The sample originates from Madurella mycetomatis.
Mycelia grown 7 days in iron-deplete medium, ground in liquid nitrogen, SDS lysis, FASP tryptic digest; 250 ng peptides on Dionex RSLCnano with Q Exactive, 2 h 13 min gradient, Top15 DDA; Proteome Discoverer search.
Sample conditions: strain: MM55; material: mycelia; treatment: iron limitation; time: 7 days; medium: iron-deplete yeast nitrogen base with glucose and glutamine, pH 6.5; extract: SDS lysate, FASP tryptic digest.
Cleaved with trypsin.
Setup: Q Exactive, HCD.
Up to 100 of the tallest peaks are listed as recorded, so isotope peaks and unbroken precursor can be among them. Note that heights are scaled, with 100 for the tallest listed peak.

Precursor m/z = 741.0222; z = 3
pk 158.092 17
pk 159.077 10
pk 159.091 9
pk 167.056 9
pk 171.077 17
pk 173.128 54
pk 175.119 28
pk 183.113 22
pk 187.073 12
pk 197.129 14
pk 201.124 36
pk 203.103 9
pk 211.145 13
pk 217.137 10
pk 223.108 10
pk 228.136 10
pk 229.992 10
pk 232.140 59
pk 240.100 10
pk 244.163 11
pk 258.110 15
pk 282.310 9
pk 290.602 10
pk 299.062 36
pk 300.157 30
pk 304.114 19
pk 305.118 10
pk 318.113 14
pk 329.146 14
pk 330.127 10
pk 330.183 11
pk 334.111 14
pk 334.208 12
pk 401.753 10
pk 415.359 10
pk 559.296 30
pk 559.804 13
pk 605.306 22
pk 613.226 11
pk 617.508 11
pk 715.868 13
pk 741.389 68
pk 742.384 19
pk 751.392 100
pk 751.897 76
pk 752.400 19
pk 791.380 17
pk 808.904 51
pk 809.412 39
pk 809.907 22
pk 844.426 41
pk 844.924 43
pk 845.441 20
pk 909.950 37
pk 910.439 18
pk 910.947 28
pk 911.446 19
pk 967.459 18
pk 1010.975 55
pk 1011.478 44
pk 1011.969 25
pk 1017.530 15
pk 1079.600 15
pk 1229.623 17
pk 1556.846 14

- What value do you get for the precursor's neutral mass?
  In daltons, 2220.045, from (m/z − 1.00728) × 3.

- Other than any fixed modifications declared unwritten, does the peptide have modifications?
  The answer is no.

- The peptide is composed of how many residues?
  The peptide has 21 residues.

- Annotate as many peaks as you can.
  175.119 y1 +R; 232.140 y2 +G; 605.306 y5 +MIE; 791.380 y7 +GE; 559.296 y10²⁺ +GLR; 715.868 y13²⁺ +ALE; 751.392 y14²⁺ +A; 808.904 y15²⁺ +D; 844.426 y16²⁺ +A; 909.950 y17²⁺ +M; 967.459 y18²⁺ +D; 1010.975 y19²⁺ +S; 201.124 b2 +VT; 158.092 y1-NH3; 183.113 b2-H2O; 173.128 a2; 159.077 internal AD-CO; 187.073 internal AD; 258.110 internal ADA; 300.157 internal LEG; 304.114 internal TSD; 318.113 internal DMA; 329.146 internal ADAA; 751.897 y14²⁺ M+1; 752.400 y14²⁺ M+2; 809.412 y15²⁺ M+1; 809.907 y15²⁺ M+2; 844.924 y16²⁺ M+1; 1011.478 y19²⁺ M+1

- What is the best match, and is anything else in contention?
  VTSDMADAALEGLRGEMIEGR
Match probability: 99%